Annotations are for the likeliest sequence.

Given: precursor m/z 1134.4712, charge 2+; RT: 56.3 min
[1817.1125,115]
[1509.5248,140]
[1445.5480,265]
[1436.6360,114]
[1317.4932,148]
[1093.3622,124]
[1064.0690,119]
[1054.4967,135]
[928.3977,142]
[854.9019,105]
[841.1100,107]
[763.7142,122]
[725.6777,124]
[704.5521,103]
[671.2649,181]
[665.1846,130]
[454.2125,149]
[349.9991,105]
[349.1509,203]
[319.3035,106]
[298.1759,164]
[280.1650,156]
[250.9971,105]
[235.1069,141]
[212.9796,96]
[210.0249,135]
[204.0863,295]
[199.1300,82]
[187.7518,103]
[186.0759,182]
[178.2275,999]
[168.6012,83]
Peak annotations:
454.2125,y3
671.2649,y5
235.1069,b2
349.1509,b3
1317.4932,y10-CH4SO
1445.5480,y11-CH4SO
First choice: YANPSLLQC(+57.02)QQM(+15.99)M(+15.99)GC(+57.02)C(+57.02)FK
Estimated probability: 0.90
Runners-up: none
Mods: carbamidomethylation on C9, oxidation on M12, oxidation on M13, carbamidomethylation on C15 and carbamidomethylation on C16; Molecular formula: C93H146N26O30S5; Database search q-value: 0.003; Neutral mass: 2266.928 Da

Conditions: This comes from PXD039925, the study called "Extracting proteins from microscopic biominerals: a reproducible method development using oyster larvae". This sample is of Magallana hongkongensis origin. Method development for extracting proteins from microscopic biominerals, using the larval shells of the Hong Kong oyster. Shell proteins were extracted and analysed by bottom-up proteomics to establish a reproducible workflow. Digest: trypsin. The measurements used Orbitrap Fusion Lumos as the mass spectrometer and HCD for fragmentation.